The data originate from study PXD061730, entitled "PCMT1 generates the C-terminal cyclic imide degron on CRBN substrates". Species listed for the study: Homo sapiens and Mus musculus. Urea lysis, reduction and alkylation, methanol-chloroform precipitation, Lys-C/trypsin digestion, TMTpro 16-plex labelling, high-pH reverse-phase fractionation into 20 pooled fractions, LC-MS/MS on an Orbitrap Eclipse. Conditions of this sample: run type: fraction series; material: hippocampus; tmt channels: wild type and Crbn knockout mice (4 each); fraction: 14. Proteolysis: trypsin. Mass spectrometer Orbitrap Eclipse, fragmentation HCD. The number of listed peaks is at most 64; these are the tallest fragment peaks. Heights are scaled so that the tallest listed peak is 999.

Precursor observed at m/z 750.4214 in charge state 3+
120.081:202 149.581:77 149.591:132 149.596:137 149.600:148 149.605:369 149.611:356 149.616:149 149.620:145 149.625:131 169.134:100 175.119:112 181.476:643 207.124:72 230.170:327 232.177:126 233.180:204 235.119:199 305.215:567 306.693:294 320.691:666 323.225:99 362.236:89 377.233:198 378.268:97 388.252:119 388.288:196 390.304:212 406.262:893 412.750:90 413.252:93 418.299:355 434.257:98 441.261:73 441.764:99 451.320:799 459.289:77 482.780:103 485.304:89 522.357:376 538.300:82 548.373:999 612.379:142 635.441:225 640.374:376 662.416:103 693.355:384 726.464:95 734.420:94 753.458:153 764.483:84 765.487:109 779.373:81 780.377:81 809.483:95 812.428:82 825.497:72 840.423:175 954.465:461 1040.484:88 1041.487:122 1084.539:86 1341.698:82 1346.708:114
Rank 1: (+304.21)-TPHLAGTQNNFELAK(+304.21)
ID confidence: 99%
Modifications: a TMTpro tag on the N-terminus and a TMTpro tag on K15; Theoretical neutral mass: 2248.2461 Da; Bond coverage: 9 of 14; Source protein: Glutamate carboxypeptidase 2 (Folh1, O35409); Organism: Mus musculus; Measured neutral mass: 2248.242 Da; Order taken from the database: P2-H3, T7-F11
Fragment annotation:
451.32	y1+
522.36	y2+
635.44	y3+
764.48	y4+
406.26	b1+
640.37	b3+
320.69	b3++
753.46	b4+
377.23	b4++
412.75	b5++
441.26	b6++
485.30	b2-H2O+
482.78	b7-H2O++
378.27	a1+
612.38	a3+
120.08	Imm-F
305.22	cleaved tag
413.25	b5++ isotope